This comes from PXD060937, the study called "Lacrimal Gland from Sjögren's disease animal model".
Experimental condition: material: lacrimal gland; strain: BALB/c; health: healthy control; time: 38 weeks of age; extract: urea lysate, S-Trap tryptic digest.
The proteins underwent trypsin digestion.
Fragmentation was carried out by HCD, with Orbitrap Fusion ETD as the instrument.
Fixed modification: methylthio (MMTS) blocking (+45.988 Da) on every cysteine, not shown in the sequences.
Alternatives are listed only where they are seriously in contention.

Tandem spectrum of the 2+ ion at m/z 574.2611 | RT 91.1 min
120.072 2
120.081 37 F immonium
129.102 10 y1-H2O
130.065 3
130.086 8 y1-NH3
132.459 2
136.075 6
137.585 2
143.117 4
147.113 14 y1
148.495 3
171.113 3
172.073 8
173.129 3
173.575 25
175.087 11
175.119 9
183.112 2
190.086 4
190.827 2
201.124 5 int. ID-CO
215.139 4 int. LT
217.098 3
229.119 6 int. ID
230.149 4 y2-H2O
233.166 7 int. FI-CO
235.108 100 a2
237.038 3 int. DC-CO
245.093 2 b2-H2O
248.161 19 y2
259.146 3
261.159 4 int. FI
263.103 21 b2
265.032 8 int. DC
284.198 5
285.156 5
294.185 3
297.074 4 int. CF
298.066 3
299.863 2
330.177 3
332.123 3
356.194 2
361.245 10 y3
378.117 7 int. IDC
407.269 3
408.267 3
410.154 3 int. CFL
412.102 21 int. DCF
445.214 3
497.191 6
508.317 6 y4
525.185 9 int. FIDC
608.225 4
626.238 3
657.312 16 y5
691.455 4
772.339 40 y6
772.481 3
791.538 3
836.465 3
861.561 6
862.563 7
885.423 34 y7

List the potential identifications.
DFIDCFLTK (0.99)